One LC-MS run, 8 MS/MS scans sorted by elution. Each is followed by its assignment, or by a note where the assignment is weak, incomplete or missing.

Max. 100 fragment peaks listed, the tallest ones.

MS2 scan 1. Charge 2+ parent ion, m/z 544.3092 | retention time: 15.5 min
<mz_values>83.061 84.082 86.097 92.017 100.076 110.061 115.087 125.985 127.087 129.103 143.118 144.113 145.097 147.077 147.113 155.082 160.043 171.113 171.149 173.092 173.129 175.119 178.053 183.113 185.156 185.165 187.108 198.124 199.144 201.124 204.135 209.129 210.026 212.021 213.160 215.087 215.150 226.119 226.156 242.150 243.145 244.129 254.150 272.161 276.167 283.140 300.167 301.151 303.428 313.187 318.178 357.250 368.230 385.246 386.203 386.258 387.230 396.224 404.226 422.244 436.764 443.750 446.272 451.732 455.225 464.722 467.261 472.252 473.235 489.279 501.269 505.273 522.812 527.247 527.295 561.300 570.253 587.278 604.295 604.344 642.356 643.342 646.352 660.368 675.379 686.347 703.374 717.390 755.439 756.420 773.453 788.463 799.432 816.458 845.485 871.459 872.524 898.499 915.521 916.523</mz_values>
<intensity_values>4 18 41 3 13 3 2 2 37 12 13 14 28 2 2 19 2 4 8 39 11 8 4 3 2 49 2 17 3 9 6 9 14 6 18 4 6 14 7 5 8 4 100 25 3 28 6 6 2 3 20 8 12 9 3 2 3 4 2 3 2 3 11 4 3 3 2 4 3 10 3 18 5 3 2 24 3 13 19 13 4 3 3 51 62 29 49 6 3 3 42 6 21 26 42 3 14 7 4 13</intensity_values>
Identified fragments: no ion series assigned
ID: unknown

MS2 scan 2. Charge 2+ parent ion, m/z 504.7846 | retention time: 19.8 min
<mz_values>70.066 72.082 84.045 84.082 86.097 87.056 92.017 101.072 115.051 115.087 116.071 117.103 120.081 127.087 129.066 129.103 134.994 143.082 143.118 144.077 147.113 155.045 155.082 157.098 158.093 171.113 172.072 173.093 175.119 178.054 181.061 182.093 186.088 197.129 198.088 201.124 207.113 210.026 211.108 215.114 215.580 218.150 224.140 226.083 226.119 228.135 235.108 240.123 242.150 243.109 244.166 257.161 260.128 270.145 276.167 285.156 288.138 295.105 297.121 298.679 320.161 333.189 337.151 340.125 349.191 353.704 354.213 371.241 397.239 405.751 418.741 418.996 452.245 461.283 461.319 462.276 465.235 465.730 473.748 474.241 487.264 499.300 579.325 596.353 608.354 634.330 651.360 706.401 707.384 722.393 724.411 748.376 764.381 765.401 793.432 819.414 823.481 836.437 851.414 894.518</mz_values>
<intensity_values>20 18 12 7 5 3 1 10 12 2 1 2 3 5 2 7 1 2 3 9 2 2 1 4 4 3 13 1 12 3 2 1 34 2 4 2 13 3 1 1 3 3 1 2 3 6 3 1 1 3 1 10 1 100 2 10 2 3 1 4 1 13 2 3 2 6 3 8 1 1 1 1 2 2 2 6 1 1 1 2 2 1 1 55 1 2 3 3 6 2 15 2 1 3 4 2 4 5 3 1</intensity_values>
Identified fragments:
* 175.12 = y1 +R
* 371.24 = y3 +PV
* 499.30 = y4 +Q
* 596.35 = y5 +P
* 298.68 = y5(2+)
* 724.41 = y6 +Q
* 823.48 = y7 +V
* 894.52 = y8 +A
* 115.05 = b1 +(carb)-A
* 186.09 = b2 +A
* 285.16 = b3 +V
* 354.21 = y3-17
* 579.33 = y5-17
* 707.38 = y6-17
* 87.06 = a1
* 158.09 = a2
* 257.16 = a3
* 70.07 = P immonium
* 72.08 = V immonium
* 84.05 = Q-17 immonium
* 101.07 = Q immonium
ID: (carb)-AAVQPQPVR
How sure: 0.90
Lower-ranked matches: none
Modifications: carbamylation on the N-terminus | Calculated monoisotopic mass: 1007.5512 Da | Backbone bonds with an ion: 7 of 8 | Species: Candidatus Nitrospira

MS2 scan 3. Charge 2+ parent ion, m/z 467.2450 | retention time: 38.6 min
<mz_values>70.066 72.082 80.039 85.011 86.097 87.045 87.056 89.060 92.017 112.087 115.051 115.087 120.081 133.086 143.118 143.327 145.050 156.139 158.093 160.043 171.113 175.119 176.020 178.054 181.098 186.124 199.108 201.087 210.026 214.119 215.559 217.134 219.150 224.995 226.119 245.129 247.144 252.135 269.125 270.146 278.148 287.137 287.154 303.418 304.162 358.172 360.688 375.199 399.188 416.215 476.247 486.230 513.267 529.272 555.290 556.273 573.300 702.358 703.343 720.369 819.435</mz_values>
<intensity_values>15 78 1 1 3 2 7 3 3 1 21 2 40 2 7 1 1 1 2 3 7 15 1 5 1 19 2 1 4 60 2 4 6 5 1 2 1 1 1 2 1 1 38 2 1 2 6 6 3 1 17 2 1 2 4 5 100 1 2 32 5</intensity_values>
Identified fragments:
* 175.12 = y1 +R
* 304.16 = y2 +E
* 375.20 = y3 +A
* 476.25 = y4 +T
* 573.30 = y5 +P
* 287.15 = y5(2+)
* 720.37 = y6 +F
* 360.69 = y6(2+)
* 819.44 = y7 +V
* 115.05 = b1 +(carb)-A
* 214.12 = b2 +V
* 158.09 = y1-17
* 287.14 = y2-17
* 358.17 = y3-17
* 555.29 = y5-18
* 556.27 = y5-17
* 278.15 = y5-18(2+)
* 702.36 = y6-18
* 703.34 = y6-17
* 87.06 = a1
* 186.12 = a2
* 171.11 = internal PT-28
* 181.10 = internal PT-18
* 199.11 = internal PT
* 201.09 = internal AE
* 217.13 = internal FP-28
* 219.15 = internal VF-28
* 245.13 = internal FP
* 247.14 = internal VF
* 252.14 = internal PTA-18
* 270.15 = internal PTA
* 399.19 = internal PTAE
* 70.07 = P immonium
* 72.08 = V immonium
* 112.09 = R-17 immonium
* 120.08 = F immonium
ID: (carb)-AVFPTAER
How sure: 0.90
Lower-ranked matches: none
Modifications: carbamylation on the N-terminus | Calculated monoisotopic mass: 932.4716 Da | Backbone bonds with an ion: 7 of 7 | Species: Candidatus Nitrospira

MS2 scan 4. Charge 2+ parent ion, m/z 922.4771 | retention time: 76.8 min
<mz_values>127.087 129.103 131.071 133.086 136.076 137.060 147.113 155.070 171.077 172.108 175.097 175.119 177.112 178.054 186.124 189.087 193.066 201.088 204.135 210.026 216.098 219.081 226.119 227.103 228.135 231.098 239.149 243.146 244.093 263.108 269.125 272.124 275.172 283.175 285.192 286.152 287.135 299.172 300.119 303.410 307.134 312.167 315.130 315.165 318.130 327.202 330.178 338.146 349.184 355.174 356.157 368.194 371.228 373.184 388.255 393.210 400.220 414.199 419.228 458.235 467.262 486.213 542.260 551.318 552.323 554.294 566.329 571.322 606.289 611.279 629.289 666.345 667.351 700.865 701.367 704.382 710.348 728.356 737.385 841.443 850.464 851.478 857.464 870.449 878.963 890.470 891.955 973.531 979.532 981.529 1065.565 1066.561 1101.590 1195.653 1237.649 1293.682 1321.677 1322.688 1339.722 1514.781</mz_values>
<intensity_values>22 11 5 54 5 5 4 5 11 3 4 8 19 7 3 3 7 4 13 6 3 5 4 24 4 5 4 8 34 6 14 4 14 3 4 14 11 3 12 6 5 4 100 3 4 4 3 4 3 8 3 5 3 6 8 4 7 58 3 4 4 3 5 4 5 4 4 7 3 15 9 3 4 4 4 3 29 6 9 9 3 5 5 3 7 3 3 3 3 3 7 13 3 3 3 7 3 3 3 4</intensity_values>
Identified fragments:
* 147.11 = y1 +K
* 204.14 = y2 +G
* 275.17 = y3 +A
* 388.26 = y4 +L
* 551.32 = y5 +Y
* 666.35 = y6 +D
* 737.39 = y7 +A
* 850.46 = y8 +I
* 1065.57 = y10 +SQ
* 728.36 = b13(2+)
* 129.10 = y1-18
* 186.12 = y2-18
* 371.23 = y4-17
* 136.08 = Y immonium
* 552.32 = y5 iso1
* 667.35 = y6 iso1
* 1066.56 = y10 iso1
ID: MAKSMTKSQIADYLAGK at M+1
How sure: 0.85
Lower-ranked matches: none
Modifications: none | Calculated monoisotopic mass: 1841.9379 Da | Backbone bonds with an ion: 9 of 16 | Species: Candidatus Nitrospira

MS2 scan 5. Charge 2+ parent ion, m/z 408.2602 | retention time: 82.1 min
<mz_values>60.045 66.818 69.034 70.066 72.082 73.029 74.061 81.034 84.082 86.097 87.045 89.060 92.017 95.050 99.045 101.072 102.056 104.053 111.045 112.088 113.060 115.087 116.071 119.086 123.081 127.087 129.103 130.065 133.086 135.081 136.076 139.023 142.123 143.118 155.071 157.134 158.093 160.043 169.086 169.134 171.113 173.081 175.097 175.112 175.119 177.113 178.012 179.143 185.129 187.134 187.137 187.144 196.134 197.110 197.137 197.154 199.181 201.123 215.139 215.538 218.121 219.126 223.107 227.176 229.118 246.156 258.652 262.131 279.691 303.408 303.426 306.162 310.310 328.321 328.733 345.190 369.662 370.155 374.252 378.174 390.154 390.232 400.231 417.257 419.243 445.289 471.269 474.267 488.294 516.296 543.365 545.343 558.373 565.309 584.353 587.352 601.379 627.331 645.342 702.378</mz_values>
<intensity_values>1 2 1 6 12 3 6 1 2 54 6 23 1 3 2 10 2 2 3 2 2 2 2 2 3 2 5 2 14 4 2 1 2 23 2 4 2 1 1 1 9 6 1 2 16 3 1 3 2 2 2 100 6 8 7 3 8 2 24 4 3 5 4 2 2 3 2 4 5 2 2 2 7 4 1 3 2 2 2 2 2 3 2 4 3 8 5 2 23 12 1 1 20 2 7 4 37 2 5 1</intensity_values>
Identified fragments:
* 175.12 = y1 +R
* 246.16 = y2 +A
* 417.26 = y3 +K(carb)
* 488.29 = y4 +A
* 601.38 = y5 +L
* 215.14 = b2 +TL
* 158.09 = y1-17
* 400.23 = y3-17
* 471.27 = y4-17
* 584.35 = y5-17
* 74.06 = a1
* 187.14 = a2
* 157.13 = internal LA-28
* 185.13 = internal LA
* 199.18 = internal LL-28
* 227.18 = internal LL
* 86.10 = L/I immonium
* 112.09 = R-17 immonium
ID: TLLAK(carb)AR
How sure: 0.90
Lower-ranked matches: none
Modifications: carbamylation on K5 | Calculated monoisotopic mass: 814.5025 Da | Backbone bonds with an ion: 5 of 6 | Species: Candidatus Nitrospira

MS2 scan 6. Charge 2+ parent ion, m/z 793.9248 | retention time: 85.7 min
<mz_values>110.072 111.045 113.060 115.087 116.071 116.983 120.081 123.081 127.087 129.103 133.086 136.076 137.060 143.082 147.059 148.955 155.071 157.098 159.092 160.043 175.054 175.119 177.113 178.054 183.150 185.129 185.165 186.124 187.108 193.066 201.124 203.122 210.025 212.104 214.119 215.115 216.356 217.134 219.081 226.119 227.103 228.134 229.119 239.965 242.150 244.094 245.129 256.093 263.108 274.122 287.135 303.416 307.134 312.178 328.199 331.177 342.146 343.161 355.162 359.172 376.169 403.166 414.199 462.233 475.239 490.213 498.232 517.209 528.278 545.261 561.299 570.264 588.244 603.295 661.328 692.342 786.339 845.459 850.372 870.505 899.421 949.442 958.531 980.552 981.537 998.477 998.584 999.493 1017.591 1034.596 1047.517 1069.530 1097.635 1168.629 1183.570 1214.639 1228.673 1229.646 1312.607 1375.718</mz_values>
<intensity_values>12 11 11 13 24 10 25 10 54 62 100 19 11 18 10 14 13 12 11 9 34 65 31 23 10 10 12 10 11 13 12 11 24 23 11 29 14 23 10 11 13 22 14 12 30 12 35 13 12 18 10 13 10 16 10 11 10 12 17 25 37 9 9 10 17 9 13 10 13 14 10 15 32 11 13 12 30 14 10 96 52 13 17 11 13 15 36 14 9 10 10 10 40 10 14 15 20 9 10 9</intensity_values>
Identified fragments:
* 175.12 = y1 +R
* 462.23 = y4 +GTE
* 561.30 = y5 +V
* 870.51 = y8 +PVI
* 1097.64 = y10 +VQ
* 1228.67 = y11 +M
* 212.10 = b2 +(carb)-AP
* 359.17 = b3 +F
* 490.21 = b4 +M
* 287.14 = y2-17
* 980.55 = y9-18
* 981.54 = y9-17
* 331.18 = a3
* 376.17 = internal PFM
* 475.24 = internal PFMV
* 603.30 = internal PFMVQ
* 120.08 = F immonium
ID: (carb)-APFMVQPVIVGTER
How sure: 0.85
Lower-ranked matches: none
Modifications: carbamylation on the N-terminus | Calculated monoisotopic mass: 1585.8286 Da | Backbone bonds with an ion: 7 of 13 | Species: Candidatus Nitrospira

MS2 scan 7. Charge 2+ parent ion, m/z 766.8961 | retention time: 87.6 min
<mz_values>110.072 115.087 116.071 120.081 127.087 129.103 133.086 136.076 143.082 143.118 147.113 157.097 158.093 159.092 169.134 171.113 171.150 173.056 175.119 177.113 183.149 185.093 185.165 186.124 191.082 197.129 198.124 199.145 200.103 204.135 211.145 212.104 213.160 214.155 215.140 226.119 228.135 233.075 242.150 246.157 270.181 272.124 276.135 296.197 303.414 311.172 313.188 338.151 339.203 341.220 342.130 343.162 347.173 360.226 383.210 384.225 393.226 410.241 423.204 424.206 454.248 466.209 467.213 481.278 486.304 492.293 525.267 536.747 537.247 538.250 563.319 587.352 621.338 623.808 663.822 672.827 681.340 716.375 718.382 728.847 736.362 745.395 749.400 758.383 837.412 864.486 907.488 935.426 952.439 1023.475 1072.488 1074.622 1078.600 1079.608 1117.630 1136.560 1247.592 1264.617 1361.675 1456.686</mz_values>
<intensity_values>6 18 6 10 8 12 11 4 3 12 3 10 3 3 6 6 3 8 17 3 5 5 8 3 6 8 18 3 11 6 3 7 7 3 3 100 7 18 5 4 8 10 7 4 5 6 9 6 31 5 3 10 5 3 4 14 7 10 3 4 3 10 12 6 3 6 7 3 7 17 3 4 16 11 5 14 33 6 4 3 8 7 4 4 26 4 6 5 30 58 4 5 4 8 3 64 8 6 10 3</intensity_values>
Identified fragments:
* 175.12 = y1 +R
* 246.16 = y2 +A
* 393.23 = y3 +F
* 492.29 = y4 +V
* 621.34 = y5 +E
* 736.36 = y6 +D
* 837.41 = y7 +T
* 952.44 = y8 +D
* 1023.48 = y9 +A
* 1136.56 = y10 +L
* 1264.62 = y11 +Q
* 1361.68 = y12 +P
* 681.34 = y12(2+)
* 171.11 = b2 +AV
* 158.09 = y1-17
* 1247.59 = y11-17
* 623.81 = y11-18(2+)
* 672.83 = y12-17(2+)
* 563.32 = b6-17
* 143.12 = a2
* 313.19 = internal QLA
* 339.20 = internal PQL
* 410.24 = internal PQLA
* 525.27 = internal PQLAD
* 120.08 = F immonium
ID: AVPQLADTDEVFAR at M+1
How sure: 0.99
Lower-ranked matches: none
Modifications: none | Calculated monoisotopic mass: 1530.7678 Da | Backbone bonds with an ion: 12 of 13 | Species: Candidatus Nitrospira

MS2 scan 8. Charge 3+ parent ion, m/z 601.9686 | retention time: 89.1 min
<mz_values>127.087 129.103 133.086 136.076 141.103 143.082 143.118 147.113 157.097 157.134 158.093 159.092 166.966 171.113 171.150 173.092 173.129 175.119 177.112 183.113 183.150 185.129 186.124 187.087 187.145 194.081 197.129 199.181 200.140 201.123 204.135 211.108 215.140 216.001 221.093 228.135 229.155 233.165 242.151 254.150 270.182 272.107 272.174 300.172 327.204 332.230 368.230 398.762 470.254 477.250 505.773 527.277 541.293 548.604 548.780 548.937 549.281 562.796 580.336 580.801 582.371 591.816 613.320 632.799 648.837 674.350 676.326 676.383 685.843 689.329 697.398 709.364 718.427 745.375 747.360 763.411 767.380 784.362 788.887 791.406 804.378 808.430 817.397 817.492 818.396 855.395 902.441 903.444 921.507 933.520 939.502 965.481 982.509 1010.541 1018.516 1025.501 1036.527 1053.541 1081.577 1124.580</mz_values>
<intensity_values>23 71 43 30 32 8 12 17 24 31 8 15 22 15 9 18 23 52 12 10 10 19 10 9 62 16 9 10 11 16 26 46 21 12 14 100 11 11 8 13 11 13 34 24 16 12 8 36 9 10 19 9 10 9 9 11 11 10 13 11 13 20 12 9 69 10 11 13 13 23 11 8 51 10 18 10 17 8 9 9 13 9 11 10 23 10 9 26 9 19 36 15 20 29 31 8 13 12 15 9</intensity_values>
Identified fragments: no ion series assigned
ID: not identified

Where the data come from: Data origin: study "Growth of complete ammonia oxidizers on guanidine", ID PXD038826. This sample is of Candidatus Nitrospira inopinata origin. Proteomics of the comammox bacterium Nitrospira inopinata grown on guanidine or ammonium as sole substrate. The design compares protein expression between the two substrate treatments, with replicate cultures. The protease used was trypsin. MS instrument: Q Exactive HF | fragmentation: HCD.